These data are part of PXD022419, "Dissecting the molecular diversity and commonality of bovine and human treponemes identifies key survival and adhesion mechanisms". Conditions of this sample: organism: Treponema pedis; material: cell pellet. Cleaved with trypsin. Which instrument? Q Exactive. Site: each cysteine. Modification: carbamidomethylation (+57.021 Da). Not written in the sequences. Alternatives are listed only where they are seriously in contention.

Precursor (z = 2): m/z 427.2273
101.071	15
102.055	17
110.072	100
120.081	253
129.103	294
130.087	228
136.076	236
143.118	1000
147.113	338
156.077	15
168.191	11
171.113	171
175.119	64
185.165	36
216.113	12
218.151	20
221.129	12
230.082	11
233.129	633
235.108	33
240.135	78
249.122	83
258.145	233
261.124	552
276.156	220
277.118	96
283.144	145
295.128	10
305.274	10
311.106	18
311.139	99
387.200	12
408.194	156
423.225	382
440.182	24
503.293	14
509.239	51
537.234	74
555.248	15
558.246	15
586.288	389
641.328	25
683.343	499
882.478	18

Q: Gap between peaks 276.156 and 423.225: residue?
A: The match is phenylalanine (F): gap 147.069, residue mass 147.068.

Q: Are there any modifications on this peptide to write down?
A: No, none.

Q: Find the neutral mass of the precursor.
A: With 1.00728 as the proton mass, (m/z − 1.00728) × 2 = 852.440 Da.

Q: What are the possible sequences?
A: AVPYFEK (99%)

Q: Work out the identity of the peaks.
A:
147.113 → y1
276.156 → y2
423.225 → y3
586.288 → y4
683.343 → y5
171.113 → b2
129.103 → y1-H2O
130.087 → y1-NH3
258.145 → y2-H2O
143.118 → a2
233.129 → internal PY-CO
249.122 → internal FE-CO
261.124 → internal PY
277.118 → internal FE
283.144 → internal YF-CO
311.139 → internal YF
408.194 → internal PYF
440.182 → internal YFE
537.234 → internal PYFE
102.055 → immonium E
120.081 → immonium F
136.076 → immonium Y

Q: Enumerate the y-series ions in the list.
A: y1, y2, y3, y4 and y5.

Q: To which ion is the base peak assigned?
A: Ion a2 is the peak at m/z 143.118: the first 2 residues (AV), charge 1+, minus CO.

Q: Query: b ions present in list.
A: b2.